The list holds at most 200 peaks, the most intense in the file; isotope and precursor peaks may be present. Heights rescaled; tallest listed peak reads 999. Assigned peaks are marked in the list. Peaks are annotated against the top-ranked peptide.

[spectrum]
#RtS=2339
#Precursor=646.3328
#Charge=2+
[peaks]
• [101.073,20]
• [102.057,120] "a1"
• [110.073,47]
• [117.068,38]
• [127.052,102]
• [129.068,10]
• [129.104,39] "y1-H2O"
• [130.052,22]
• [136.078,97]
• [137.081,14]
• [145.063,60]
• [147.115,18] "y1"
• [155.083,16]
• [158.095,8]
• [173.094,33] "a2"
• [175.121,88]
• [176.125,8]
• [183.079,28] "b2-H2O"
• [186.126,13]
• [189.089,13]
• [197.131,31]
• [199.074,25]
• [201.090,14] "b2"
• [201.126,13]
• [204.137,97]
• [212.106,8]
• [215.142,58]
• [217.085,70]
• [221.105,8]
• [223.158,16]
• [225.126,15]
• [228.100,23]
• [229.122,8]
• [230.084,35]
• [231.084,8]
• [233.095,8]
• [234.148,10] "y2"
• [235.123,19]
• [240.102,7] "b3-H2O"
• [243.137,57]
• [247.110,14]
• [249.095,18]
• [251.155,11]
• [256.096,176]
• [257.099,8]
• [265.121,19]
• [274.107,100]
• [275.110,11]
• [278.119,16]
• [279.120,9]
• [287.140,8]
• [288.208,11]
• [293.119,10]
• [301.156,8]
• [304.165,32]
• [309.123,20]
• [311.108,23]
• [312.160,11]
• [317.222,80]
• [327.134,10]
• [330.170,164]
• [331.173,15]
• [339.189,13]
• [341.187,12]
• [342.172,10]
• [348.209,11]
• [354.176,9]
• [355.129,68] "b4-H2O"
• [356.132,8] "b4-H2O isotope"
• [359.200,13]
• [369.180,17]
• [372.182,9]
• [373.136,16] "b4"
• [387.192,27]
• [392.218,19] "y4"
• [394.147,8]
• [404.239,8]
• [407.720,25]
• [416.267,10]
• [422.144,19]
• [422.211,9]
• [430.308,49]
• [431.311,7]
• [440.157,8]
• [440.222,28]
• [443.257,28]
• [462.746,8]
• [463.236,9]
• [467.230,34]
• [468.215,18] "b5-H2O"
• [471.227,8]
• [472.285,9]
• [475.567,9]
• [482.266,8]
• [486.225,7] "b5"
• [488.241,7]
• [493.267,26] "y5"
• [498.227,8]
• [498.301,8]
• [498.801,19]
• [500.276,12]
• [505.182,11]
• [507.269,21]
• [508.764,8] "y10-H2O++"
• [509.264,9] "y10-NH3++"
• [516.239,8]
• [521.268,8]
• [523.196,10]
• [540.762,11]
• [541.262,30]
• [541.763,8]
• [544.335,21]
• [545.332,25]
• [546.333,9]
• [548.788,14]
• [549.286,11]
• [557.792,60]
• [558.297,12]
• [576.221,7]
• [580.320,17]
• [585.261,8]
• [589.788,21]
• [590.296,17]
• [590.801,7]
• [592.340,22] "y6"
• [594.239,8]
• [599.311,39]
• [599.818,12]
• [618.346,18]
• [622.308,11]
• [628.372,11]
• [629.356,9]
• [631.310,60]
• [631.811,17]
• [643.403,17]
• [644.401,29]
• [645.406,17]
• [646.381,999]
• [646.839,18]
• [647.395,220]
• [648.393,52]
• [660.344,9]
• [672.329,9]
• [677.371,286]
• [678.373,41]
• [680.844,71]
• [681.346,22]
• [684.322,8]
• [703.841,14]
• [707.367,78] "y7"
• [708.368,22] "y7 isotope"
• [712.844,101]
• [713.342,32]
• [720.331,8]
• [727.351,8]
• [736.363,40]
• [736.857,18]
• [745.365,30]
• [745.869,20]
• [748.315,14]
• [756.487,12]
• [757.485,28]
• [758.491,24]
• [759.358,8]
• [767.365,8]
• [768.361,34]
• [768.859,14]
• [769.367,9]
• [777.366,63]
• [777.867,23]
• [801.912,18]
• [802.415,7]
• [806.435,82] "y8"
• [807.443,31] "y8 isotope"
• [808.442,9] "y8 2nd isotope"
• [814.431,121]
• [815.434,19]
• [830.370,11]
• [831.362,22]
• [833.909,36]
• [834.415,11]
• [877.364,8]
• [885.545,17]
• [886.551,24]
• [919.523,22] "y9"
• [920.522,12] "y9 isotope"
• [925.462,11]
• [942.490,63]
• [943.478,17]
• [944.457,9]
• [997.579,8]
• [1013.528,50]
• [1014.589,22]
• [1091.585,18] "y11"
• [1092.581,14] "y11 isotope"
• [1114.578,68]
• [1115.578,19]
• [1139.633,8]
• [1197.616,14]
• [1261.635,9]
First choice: EAGDIVDVTGTSK [90%]
PTMs: none
Formula: C53H90N14O23
Mass error: +16.0 ppm
Neutral mass: 1290.651 Da

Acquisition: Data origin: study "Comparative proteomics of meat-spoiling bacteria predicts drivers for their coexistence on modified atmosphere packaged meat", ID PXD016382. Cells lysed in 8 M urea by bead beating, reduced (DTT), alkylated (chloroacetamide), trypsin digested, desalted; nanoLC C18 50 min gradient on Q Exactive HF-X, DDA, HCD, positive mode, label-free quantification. The sample: material: bacterial cells; medium: meat simulation medium; time: exponential growth phase. Proteins were digested with trypsin. These are HCD spectra acquired on Q Exactive HF-X.